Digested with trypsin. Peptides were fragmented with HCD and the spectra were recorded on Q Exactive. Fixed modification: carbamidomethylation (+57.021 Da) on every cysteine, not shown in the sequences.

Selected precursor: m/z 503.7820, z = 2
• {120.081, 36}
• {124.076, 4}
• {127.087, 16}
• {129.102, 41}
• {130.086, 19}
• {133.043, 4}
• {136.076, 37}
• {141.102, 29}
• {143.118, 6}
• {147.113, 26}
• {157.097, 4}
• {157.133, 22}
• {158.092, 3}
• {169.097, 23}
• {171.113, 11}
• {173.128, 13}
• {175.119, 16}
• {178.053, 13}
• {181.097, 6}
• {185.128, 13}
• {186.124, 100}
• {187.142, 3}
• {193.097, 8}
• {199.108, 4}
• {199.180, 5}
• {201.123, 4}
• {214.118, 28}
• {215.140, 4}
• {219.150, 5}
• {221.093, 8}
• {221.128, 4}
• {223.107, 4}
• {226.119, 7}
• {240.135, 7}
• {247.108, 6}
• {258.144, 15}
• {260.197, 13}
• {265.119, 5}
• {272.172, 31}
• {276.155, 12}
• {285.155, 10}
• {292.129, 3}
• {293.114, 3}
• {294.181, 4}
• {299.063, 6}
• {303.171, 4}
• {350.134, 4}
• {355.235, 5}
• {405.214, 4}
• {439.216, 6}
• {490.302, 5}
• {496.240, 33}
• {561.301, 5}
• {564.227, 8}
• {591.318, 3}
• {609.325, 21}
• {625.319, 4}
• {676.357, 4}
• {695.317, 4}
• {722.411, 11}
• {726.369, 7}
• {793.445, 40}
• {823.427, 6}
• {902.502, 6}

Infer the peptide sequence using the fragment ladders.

The neutral mass is 1005.549 Da for the 2+ precursor at m/z 503.7820.

y series from the C-terminal end, starting value H2O + H+ (19.018):
y1 147.113: +128.095 = K
y2 276.155: +129.042 = E
y3 439.216: +163.061 = Y
y4 496.240: +57.024 = G
y5 609.325: +113.085 = L/I
y6 722.411: +113.086 = L/I
y7 793.445: +71.034 = A
How far from the last y ion to MH+? 213.11 = possibly G + R, or N + V

b series, read from the N-terminus, beginning at a proton (1.007):
b2 214.118: +213.111 = possibly G + R, or N + V
b3 285.155: +71.037 = A

Combined: {213.111}ALLGYEK. These steps give only the mass of each gap. I and L are not distinguished.

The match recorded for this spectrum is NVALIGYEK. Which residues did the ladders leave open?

- NV: calculated 213.111, observed 213.111
Its calculated mass is 1005.549 Da, and the precursor gives 1005.549.

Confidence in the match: near certain, 99%
Peaks accounted for: 186.124 is a2, 129.102 is y1-H2O, 793.445 is y7, 136.076 is imm(Y), 496.240 is y4, 214.118 is b2, 147.113 is y1, 157.133 is int. AL-CO, 609.325 is y5, 130.086 is y1-NH3, 258.144 is y2-H2O, 185.128 is int. AL, 276.155 is y2, 722.411 is y6, 171.113 is int. VA, 285.155 is b3, 193.097 is int. GY-CO, 221.093 is int. GY, 439.216 is y3, 143.118 is int. VA-CO, 355.235 is int. ALIG, 265.119 is int. YE-CO, 350.134 is int. GYE, 293.114 is int. YE, 591.318 is y5-H2O